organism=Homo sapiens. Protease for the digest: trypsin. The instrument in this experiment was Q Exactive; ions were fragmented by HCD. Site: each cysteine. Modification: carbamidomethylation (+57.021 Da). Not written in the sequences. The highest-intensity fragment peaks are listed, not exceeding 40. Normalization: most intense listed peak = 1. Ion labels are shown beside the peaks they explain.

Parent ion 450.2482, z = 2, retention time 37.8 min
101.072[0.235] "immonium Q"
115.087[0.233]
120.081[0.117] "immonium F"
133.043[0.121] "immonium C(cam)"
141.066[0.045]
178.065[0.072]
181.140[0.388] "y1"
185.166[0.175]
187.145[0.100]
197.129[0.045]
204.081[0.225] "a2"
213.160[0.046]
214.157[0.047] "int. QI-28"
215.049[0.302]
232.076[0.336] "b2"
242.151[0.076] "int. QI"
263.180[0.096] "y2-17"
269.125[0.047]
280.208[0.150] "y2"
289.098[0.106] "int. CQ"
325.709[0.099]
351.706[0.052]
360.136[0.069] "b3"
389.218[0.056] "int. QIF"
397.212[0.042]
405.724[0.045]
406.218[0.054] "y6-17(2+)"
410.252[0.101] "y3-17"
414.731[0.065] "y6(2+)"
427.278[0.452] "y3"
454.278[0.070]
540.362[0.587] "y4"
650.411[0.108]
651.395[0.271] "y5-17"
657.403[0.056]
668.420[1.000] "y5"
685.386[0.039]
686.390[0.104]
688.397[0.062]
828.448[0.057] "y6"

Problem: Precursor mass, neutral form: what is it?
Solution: 898.482 Da, from (m/z − 1.00728) × 2.

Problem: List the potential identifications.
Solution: ACQIFVR[+6.0201], 99%

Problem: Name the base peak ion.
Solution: The ion at m/z 668.420 is y5, corresponding to the last 5 residues (QIFVR), charge 1+.

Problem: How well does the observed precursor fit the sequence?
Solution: The mass error is +3.1 ppm, as the calculated m/z is 450.2468.

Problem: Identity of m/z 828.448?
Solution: The signal at m/z 828.448 is annotated y6: the last 6 residues (CQIFVR), charge 1+.